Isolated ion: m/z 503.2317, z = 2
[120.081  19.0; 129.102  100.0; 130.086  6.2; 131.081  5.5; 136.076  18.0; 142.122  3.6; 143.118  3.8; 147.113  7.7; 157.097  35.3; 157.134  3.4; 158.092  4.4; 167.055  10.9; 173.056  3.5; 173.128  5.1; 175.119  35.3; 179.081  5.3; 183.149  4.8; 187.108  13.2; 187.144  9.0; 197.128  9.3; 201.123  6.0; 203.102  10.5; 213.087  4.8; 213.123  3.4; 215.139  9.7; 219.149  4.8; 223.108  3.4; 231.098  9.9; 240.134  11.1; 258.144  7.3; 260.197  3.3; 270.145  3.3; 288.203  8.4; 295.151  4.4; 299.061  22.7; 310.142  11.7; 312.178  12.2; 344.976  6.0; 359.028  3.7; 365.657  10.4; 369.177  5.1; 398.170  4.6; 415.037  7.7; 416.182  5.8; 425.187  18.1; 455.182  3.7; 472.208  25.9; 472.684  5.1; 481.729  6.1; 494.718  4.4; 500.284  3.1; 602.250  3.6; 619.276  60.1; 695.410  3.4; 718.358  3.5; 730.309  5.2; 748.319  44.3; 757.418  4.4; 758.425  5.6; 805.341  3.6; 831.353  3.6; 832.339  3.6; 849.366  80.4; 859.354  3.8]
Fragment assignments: 175.12 y1 +R, 312.18 y2 +H, 472.21 y3 +C[+57.0215], 619.28 y4 +F, 310.14 y4^2, 748.32 y5 +E, 849.37 y6 +T, 425.19 y6^2, 157.10 b1 +[+43.0058]-I, 258.14 b2 +T, 158.09 y1-NH3, 295.15 y2-NH3, 455.18 y3-NH3, 602.25 y4-NH3, 730.31 y5-H2O, 365.66 y5-H2O^2, 832.34 y6-NH3, 240.13 b2-H2O, 369.18 b3-H2O, 129.10 a1, 494.72 precursor-NH3^2, 203.10 internal-TE-CO, 213.09 internal-TE-H2O, 231.10 internal-TE, 120.08 immonium F
What it could be:
1. [+43.0058]-ITEFC[+57.0215]HR | 0.90
Mods: carbamylation on the N-terminus and carbamidomethylation on C5
Calculated monoisotopic mass: 1004.4498 Da
Precursor error: -0.9 ppm
Share of listed intensity explained: 68%
Bonds covered: 6 of 6
Source protein: Protein disulfide-isomerase (P4HB, P07237)
Position in protein: 339-345
Precursor neutral mass: 1004.449 Da
Stretches of unproven order: none

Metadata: The sample was taken from Homo sapiens. The sample: strain: LX-2; material: hepatic stellate cells (live-cell labeling); comparison: 20 µM DP-PT probe versus 20 µM DP-PT probe plus 100 µM DP. Proteins were digested with trypsin. Which instrument and fragmentation? Q Exactive and HCD.